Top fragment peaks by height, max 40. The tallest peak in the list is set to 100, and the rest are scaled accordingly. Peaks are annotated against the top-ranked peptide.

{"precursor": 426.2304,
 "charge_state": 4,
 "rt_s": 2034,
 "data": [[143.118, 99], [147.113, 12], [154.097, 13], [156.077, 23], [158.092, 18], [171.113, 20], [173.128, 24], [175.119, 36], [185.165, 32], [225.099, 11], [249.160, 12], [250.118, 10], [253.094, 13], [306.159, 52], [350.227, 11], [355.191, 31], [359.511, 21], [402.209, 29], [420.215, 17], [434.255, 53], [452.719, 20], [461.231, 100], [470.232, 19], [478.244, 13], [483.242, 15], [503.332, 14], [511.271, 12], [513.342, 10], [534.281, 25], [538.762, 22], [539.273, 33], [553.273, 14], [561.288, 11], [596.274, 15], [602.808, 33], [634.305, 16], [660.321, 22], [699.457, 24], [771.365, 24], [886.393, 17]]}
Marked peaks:
ion	m/z
y1	147.113
y3	434.255
y9++	534.281
y10++	602.808
y10+++	402.209
y11++	660.321
y12+++	478.244
y13+++	511.271
b2	171.113
a2	143.118
Best match: GLVLDHGARHPDMRK
Estimated confidence: 99%
Formula: C72H120N26O20S
Calculated mass: 1700.8893 Da
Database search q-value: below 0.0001
Observed mass: 1700.892 Da
Order not shown by the fragments: G1-L2, G7-D12, M13-R14

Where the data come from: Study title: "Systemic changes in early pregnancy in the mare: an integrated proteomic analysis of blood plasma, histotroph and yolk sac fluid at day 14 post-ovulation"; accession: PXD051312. The sample is from Equus caballus. Protein digestion was performed with trypsin. Fragmentation was carried out by HCD.